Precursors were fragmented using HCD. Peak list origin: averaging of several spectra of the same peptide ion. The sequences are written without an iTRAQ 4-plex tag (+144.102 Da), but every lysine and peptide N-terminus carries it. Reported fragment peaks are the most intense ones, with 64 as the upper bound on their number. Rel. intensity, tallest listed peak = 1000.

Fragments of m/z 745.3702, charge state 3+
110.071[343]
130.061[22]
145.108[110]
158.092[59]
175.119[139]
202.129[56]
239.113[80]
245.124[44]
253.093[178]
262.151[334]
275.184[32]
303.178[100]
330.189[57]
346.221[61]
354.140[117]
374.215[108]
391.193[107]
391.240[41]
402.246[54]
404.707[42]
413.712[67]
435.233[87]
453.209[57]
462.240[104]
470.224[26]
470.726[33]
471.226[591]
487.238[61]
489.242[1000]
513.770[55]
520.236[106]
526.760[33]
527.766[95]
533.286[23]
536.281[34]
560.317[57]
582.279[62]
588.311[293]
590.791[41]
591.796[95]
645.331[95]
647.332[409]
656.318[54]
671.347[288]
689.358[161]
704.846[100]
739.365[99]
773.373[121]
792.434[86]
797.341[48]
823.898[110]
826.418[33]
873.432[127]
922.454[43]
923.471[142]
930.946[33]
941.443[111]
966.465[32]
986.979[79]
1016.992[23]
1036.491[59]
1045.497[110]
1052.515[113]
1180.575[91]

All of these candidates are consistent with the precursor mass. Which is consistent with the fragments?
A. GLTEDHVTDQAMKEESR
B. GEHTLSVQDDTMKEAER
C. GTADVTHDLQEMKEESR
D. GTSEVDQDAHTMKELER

C, namely GTADVTHDLQEMKEESR. How many b and y ions does each candidate match? 12 for A, 3 for B, 34 for C and 5 for D.

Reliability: very strong, 99%
Marked peaks: b4 at 489.24; b8 2+ at 471.23; y9 2+ at 647.33; imm. H at 110.07; y2 at 262.15; b5 at 588.31; b6-H2O at 671.35; HD internal at 253.09; b6 at 689.36; y6 at 923.47; y1 at 175.12; y13 2+ at 873.43; y11 2+ at 773.37; THD internal at 354.14; y7 at 1052.52; b8 at 941.44; intact tag at 145.11; y12 2+ at 823.90; b3 at 374.22; y3 at 391.19; y4 at 520.24; y6 2+ at 462.24; y10 2+ at 704.85; b2 at 303.18; parent-H2O 3+ at 739.37; b10 2+ at 591.80; b9 2+ at 527.77; y8 at 1180.58; y5 at 792.43; TH internal at 239.11; b15 2+ at 986.98; b7 2+ at 413.71; y8-NH3 2+ at 582.28; a3 at 346.22; y1-NH3 at 158.09; DVTH internal at 453.21; a5 at 560.32; b1 at 202.13; KE internal at 402.25; b11 2+ at 656.32; y2-NH3 at 245.12; b14 2+ at 922.45; b7-H2O 2+ at 404.71; y8 2+ at 590.79; y14 2+ at 930.95; b7 at 826.42; y7 2+ at 526.76; a2 at 275.18; y15 2+ at 966.47; y16 2+ at 1016.99; EMK internal at 533.29